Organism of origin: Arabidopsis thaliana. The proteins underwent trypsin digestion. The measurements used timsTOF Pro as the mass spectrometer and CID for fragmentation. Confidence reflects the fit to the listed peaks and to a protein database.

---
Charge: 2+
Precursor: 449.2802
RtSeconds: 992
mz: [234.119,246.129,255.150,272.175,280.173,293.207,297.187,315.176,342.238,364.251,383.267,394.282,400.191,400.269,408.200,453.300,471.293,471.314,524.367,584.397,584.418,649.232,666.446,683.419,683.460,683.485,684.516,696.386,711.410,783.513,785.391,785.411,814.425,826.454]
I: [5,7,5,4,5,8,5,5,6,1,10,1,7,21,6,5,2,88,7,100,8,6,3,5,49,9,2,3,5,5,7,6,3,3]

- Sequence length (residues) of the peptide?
  Peptide length = 8 residues.

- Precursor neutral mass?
  Computed: 896.546 Da. Method: (m/z − 1.00728) × 2.

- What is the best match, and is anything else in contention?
  * DVVIAKPR (99%)

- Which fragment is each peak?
  272.18 y2, 400.27 y3, 471.31 y4, 584.40 y5, 683.46 y6, 342.24 y6^2+, 255.15 y2-17, 453.30 y4-18, 666.45 y6-17, 383.27 int. VVIA

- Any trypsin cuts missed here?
  None.

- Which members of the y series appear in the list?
  y2, y3, y4, y5 and y6.

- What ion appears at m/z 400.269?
  m/z 400.269, ion y3, the last 3 residues (KPR), charge 1+.

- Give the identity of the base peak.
  Peak at m/z 584.397, assigned y5: the last 5 residues (IAKPR), charge 1+.